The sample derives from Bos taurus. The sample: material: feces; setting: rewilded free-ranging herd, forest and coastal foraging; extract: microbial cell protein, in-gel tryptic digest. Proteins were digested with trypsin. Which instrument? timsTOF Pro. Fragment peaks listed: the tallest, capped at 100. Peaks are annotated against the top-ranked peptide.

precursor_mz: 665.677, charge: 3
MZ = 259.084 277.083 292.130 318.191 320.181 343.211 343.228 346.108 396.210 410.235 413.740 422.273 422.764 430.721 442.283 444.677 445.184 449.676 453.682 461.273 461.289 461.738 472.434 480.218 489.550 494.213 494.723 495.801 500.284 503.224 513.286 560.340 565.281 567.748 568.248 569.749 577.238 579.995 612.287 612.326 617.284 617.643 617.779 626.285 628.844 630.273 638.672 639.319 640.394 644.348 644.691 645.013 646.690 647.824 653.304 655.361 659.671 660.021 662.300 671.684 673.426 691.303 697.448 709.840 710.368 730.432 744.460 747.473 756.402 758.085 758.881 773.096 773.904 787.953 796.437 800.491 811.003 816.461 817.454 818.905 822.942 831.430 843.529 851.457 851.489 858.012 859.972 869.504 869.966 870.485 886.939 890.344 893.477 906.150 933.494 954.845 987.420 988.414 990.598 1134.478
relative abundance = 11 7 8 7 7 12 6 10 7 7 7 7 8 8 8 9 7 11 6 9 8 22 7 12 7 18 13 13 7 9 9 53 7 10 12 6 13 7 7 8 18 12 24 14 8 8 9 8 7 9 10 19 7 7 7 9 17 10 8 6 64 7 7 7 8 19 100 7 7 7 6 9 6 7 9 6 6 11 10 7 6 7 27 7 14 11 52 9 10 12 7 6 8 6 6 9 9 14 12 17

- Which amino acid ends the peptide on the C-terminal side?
  That is lysine (K).

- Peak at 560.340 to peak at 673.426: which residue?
  Gap: 113.086 | Match: leucine or isoleucine (L/I) | Residue mass: 113.084

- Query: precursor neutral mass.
  1994.009 Da; that is (m/z − 1.00728) times 3.

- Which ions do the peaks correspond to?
  461.273: y4, 560.340: y5, 673.426: y6, 744.460: y7, 843.529: y8, 422.273: y8++, 990.598: y9, 495.801: y9++, 730.432: y13++, 787.953: y14++, 816.461: y15++, 859.972: y16++, 933.494: y17++, 277.083: b2, 453.682: b8++, 503.224: b9++, 626.285: b11++, 851.457: y16-NH3++, 346.108: b3-H2O, 444.677: b8-H2O++, 987.420: b9-H2O, 988.414: b9-NH3, 494.213: b9-H2O++, 1134.478: b10-H2O, 567.748: b10-H2O++, 568.248: b10-NH3++, 617.284: b11-H2O++, 617.779: b11-NH3++, 653.304: b12-NH3++, 709.840: b13-NH3++, 758.881: b14-H2O++, 644.348: precursor-CH4SO+++, 659.671: precursor-H2O+++

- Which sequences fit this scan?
  EM[+15.9949]SGDVRDVFVAIVQSVK (firm)

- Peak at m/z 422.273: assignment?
  The peak at m/z 422.273 is y8++: the last 8 residues (VAIVQSVK), charge 2+.

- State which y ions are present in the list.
  y4, y5, y6, y7, y8, y9, y13, y14, y15, y16 and y17.

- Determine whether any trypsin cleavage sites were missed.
  1 missed: after R7.

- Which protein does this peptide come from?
  Annexin A6 (ANXA6, P79134), residues 581 to 598.